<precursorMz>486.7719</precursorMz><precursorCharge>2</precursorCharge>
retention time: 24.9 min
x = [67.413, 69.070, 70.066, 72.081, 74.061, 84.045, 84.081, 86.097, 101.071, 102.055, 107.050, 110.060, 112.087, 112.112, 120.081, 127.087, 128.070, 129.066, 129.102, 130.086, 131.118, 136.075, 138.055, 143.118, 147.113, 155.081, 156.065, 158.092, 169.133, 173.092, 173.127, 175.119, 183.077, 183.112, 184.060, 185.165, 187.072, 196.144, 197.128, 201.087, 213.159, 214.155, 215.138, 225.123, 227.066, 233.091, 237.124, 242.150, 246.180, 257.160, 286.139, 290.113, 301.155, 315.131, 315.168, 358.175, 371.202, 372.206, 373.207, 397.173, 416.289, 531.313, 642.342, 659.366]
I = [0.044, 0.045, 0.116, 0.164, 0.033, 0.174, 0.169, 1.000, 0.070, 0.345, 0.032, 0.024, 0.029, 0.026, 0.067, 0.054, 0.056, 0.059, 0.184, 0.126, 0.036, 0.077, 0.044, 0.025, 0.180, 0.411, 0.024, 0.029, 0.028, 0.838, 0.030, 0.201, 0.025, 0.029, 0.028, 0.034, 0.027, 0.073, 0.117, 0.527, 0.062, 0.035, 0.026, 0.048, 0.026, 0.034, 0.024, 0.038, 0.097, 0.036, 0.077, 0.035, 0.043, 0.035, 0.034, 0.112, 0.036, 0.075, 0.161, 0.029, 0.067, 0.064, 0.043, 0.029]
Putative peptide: AEIQDAVVK 0.99
Chemical formula: C42H73N11O15 | Precursor error: +0.5 ppm | Matched intensity: 63% | From protein: Arginine--tRNA ligase (argS, A0A0B6AMU3) | Position in protein: 13-21 | Organism: Priestia megaterium | Measured neutral mass: 971.529 Da
Fragment ions:
72.08  imm V
84.05  imm E-H2O
84.08  imm K-NH3
86.10  imm L/I
101.07  imm Q
102.06  imm E
129.10  y1-H2O
130.09  y1-NH3
147.11  y1
173.09  a2
183.08  b2-H2O
187.07  int. DA
201.09  b2
214.16  int. IQ-CO
242.15  int. IQ
246.18  y2
286.14  int. DAV
315.13  int. QDA
416.29  y4
531.31  y5
642.34  y6-NH3
659.37  y6

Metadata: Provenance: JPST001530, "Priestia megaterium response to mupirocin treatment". organism=Priestia megaterium NBRC 15308 = ATCC 14581. Proteomic analysis of Priestia megaterium cells on a Q Exactive mass spectrometer. Recorded for this sample: strain: NBRC 15308 (ATCC 14581). Enzymatic digestion was performed using trypsin. Measured on Q Exactive.